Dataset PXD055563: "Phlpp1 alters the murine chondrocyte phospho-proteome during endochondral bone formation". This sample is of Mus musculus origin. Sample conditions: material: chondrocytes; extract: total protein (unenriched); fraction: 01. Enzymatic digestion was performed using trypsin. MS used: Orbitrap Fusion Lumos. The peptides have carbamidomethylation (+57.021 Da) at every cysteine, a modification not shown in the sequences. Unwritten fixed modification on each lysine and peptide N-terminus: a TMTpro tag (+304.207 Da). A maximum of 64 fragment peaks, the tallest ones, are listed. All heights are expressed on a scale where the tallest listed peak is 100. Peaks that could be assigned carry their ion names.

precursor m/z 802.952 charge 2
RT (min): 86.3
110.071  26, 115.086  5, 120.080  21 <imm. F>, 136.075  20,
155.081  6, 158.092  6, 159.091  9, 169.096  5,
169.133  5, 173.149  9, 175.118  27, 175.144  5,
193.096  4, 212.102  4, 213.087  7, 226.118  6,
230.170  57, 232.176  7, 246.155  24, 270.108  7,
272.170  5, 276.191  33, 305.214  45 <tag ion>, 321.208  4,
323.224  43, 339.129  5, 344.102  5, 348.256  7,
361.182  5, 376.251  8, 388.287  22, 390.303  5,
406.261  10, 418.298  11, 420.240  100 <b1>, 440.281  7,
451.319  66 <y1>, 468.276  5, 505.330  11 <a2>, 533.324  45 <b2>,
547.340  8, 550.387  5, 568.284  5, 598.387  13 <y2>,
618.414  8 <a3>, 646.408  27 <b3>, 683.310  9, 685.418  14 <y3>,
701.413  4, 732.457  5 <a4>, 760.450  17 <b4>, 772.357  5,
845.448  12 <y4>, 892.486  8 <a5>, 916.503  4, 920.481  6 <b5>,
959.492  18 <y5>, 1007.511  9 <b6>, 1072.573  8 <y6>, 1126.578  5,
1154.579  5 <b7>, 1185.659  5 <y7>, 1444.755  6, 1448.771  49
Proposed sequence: DLLNCSFK (near certain)
Explained intensity: 46%
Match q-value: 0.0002
Neutral mass: 1603.889 Da
Order taken from the database: none